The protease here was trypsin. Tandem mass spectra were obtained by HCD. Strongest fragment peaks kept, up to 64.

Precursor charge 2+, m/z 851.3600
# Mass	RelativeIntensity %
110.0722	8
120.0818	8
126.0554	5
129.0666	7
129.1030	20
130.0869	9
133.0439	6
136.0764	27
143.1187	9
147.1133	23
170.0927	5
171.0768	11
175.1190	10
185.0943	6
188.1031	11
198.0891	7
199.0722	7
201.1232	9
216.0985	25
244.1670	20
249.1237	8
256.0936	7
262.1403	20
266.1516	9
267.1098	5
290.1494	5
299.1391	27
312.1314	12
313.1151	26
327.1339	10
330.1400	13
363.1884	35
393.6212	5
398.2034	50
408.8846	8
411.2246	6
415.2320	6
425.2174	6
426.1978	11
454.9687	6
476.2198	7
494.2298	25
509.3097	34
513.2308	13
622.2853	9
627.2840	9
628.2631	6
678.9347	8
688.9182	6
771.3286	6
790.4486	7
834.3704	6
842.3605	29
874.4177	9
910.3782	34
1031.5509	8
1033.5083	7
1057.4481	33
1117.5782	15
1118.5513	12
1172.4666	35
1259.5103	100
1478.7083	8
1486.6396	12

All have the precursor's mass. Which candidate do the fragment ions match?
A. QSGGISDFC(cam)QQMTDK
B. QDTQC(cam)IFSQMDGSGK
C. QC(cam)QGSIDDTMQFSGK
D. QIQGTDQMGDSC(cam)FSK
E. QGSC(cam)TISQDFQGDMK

The answer is A. Counting the matched b and y ions gives 12 for A, 1 for B, 1 for C, 1 for D and 1 for E.

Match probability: 90%
Interpreted peaks: 120.0818 = imm. F | 129.1030 = y1-H2O | 130.0869 = y1-NH3 | 133.0439 = imm. C(cam) | 147.1133 = y1 | 188.1031 = a2 | 198.0891 = b2-H2O | 199.0722 = b2-NH3 | 201.1232 = internal-IS | 216.0985 = b2 | 256.0936 = b3-NH3 | 262.1403 = y2 | 312.1314 = b4-H2O | 313.1151 = b4-NH3 | 330.1400 = b4 | 363.1884 = y3 | 425.2174 = b5-H2O | 426.1978 = b5-NH3 | 476.2198 = y4-H2O | 494.2298 = y4 | 513.2308 = b6-NH3 | 622.2853 = y5 | 628.2631 = b7-NH3 | 842.3605 = parent-H2O 2+ | 910.3782 = y7 | 1057.4481 = y8 | 1172.4666 = y9 | 1259.5103 = y10 | 1486.6396 = y13